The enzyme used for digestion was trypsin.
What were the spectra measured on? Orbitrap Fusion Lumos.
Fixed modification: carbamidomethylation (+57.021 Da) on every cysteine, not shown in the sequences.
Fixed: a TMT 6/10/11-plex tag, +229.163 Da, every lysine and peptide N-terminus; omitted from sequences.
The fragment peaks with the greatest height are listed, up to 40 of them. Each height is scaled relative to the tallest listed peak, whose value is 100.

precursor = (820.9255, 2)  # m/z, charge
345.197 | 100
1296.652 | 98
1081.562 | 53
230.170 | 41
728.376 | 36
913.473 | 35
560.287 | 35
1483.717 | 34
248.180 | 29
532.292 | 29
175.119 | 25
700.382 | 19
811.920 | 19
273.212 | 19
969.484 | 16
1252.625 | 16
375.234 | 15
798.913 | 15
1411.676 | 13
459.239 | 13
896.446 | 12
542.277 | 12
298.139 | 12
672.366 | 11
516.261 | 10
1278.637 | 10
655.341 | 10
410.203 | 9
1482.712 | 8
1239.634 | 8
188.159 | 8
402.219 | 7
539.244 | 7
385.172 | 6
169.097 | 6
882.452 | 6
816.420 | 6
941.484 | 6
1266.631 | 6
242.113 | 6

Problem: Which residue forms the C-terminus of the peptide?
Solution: Residue: arginine (R).

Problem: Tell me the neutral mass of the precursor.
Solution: 1639.836 Da, calculated as (m/z − 1.00728) × 2.

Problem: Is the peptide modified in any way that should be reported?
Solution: Yes. To report: deamidation on N1.

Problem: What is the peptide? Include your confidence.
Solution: N(+0.98)GGTPAPGSPAESLR, confident

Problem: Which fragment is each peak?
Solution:
int PA 169.097
y1 175.119
tag ion 230.170
int PGS 242.113
int PAE 298.139
b1 345.197
y3 375.234
int SPAE 385.172
b2 402.219
int PAPGS 410.203
b3 459.239
a4 532.292
int PGSPAE 539.244
b4-H2O 542.277
b4 560.287
y6-NH3 655.341
y6 672.366
a6 700.382
b6 728.376
precursor-H2O++ 811.920
y8 816.420
b8 882.452
y9-NH3 896.446
y9 913.473
a9 941.484
b9 969.484
y11 1081.562
y13 1239.634
y14-H2O 1278.637
y14 1296.652

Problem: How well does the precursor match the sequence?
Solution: The calculated m/z is 820.9257, so the error is -0.2 ppm.

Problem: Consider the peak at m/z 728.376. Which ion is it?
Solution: m/z: 728.376 | Ion: b6 | Description: the first 6 residues (NGGTPA), charge 1+